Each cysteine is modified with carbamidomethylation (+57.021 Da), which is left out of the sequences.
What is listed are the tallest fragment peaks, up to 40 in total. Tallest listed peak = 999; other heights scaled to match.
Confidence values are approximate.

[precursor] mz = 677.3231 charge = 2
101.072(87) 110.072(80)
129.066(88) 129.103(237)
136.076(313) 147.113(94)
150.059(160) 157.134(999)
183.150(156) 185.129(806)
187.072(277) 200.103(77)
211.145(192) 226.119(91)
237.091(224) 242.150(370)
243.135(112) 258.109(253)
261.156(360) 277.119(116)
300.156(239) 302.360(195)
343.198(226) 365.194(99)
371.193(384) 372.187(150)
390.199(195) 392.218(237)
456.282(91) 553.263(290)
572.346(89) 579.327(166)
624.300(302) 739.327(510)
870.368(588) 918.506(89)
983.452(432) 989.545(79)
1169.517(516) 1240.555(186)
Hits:
1. LAGELMDAYENK (0.99)
Monoisotopic mass: 1352.6282 Da
Mass error: +2.5 ppm
Intensity explained: 79%
Bonds covered: 11 of 11
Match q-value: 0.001
Order not fixed by the main ion series: none
Identified fragments: 101.072 (internal-AG-CO); 129.066 (internal-AG); 129.103 (y1-H2O); 136.076 (imm(Y)); 147.113 (y1); 157.134 (a2); 185.129 (b2); 187.072 (internal-GE); 242.150 (b3); 243.135 (internal-EL); 258.109 (internal-AGE); 261.156 (y2); 300.156 (internal-GEL); 343.198 (a4); 371.193 (b4); 372.187 (y3-H2O); 390.199 (y3); 553.263 (y4); 624.300 (y5); 739.327 (y6); 870.368 (y7); 983.452 (y8); 1169.517 (y10); 1240.555 (y11)

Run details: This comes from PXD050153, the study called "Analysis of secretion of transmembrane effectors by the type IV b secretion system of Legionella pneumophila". Species sampled: Legionella pneumophila. Peptides were produced with trypsin as the protease. The spectra come from Q Exactive, and fragmentation was by HCD.